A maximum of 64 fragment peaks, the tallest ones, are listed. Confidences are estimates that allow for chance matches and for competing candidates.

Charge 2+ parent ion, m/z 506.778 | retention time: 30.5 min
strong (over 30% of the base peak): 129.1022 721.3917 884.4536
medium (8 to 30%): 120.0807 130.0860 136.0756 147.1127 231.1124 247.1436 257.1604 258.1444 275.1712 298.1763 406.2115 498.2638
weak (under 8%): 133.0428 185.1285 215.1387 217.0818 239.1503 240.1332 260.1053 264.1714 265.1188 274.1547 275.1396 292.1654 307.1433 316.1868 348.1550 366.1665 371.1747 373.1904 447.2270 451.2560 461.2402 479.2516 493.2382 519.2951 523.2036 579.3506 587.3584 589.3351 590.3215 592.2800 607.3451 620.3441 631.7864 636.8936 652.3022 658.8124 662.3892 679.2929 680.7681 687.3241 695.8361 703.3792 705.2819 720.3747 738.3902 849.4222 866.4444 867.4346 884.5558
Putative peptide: KYTTLMQK
How sure: 99%
Modified residues: none
Formula: C45H77N11O13S
Theoretical neutral mass: 1011.5423 Da
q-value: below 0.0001
Observed mass: 1011.541 Da
Order not shown by the fragments: none
Peak annotations: 129.1022 (y1-H2O); 130.0860 (y1-NH3); 136.0756 (immonium Y); 147.1127 (y1); 215.1387 (TL internal); 257.1604 (y2-H2O); 258.1444 (y2-NH3); 260.1053 (MQ internal); 264.1714 (a2); 265.1188 (YT internal); 274.1547 (b2-H2O); 275.1396 (b2-NH3); 275.1712 (y2); 292.1654 (b2); 298.1763 (TTL-H2O internal); 316.1868 (TTL internal); 348.1550 (YTT-H2O internal); 366.1665 (YTT internal); 373.1904 (LMQ internal); 406.2115 (y3); 447.2270 (TTLM internal); 479.2516 (YTTL internal); 498.2638 (prec-NH3^2+); 519.2951 (y4); 579.3506 (a5); 589.3351 (b5-H2O); 590.3215 (b5-NH3); 607.3451 (b5); 620.3441 (y5); 703.3792 (y6-H2O); 720.3747 (b6-H2O); 721.3917 (y6); 738.3902 (b6); 849.4222 (b7-NH3); 866.4444 (b7); 867.4346 (y7-NH3); 884.4536 (y7)

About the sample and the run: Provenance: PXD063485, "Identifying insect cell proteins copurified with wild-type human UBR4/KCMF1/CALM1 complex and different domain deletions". Species: Trichoplusia ni. Sample details: strain: High Five cells; material: purified recombinant human UBR4/KCMF1/CALM1 complex with copurified insect proteins; extract: HisTrap affinity and size-exclusion purification. Peptides were generated by digestion with trypsin. Setup: Orbitrap Exploris 480, HCD.